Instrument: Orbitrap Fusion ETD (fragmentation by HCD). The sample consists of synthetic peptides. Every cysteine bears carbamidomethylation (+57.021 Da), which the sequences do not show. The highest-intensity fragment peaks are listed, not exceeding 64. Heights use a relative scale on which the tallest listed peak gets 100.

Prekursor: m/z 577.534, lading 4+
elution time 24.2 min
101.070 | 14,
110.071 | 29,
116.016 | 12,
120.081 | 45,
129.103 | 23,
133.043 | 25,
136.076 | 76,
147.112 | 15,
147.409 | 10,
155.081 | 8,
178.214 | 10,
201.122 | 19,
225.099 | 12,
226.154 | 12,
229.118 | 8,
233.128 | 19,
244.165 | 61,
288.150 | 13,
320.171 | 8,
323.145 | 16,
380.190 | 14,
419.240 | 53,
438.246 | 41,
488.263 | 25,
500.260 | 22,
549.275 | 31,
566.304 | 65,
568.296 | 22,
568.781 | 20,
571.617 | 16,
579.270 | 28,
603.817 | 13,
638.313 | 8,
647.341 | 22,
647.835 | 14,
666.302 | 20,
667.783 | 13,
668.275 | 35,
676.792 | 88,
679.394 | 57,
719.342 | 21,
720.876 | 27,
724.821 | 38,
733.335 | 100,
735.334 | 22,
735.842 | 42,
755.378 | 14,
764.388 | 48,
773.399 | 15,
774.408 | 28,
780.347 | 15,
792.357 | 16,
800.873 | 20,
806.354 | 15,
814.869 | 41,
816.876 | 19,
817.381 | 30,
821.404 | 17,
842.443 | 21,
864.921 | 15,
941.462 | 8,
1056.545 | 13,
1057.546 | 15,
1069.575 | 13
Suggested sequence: RYVCSNSFSHNLYLQGHPK
Conf.: 99%
Monoisotopic mass: 2306.1015 Da | Share of listed intensity explained: 73% | Measured neutral mass: 2306.107 Da
Annotated peaks: immonium Q (101.070), immonium H (110.071), immonium F (120.081), y1-H2O (129.103), immonium C(cam) (133.043), immonium Y (136.076), y1 (147.112), b3-H2O++ (201.122), int SH (225.099), y2-H2O (226.154), y2 (244.165), b2 (320.171), int QGH (323.145), b3 (419.240), y4 (438.246), y5-NH3 (549.275), y5 (566.304), b4 (579.270), y10++ (603.817), a5 (638.313), y11++ (647.341), y11++ isotope (647.835), b5 (666.302), b11-H2O++ (667.783), b11-NH3++ (668.275), b11++ (676.792), y6 (679.394), y12++ (720.876), b12-NH3++ (724.821), b12++ (733.335), y13-H2O++ (755.378), y13++ (764.388), b6 (780.347), b13-NH3++ (806.354), b13++ (814.869), y14++ (821.404), y7 (842.443), y15++ (864.921), y9 (1069.575)